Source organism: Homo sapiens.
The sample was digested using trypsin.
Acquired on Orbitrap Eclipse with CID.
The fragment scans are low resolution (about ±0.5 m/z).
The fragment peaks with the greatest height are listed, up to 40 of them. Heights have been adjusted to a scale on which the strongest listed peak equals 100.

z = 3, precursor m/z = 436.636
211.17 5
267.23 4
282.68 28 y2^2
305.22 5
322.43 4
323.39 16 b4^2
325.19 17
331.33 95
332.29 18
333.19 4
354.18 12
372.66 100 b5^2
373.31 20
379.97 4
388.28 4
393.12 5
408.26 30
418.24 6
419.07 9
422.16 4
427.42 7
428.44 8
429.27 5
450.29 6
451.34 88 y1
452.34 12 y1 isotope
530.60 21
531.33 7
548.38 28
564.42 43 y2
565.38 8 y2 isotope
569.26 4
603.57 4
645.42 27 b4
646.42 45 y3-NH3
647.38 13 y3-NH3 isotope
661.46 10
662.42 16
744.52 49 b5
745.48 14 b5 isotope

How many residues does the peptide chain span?
Residues: 7.

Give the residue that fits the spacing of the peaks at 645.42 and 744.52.
A gap of 99.10 fits valine (V), residue mass 99.07.

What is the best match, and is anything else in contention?
(tmtpro)-VAGLVLK(tmtpro)
P(correct): 95%
Could also be: none

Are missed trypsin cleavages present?
There are none.

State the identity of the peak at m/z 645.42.
Peak m/z 645.42 -> b4: the first 4 residues (VAGL), charge 1+.

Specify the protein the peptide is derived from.
LisH domain-containing protein ARMC9 (ARMC9, Q7Z3E5), residues 499 to 505.

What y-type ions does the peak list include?
y1 and y2.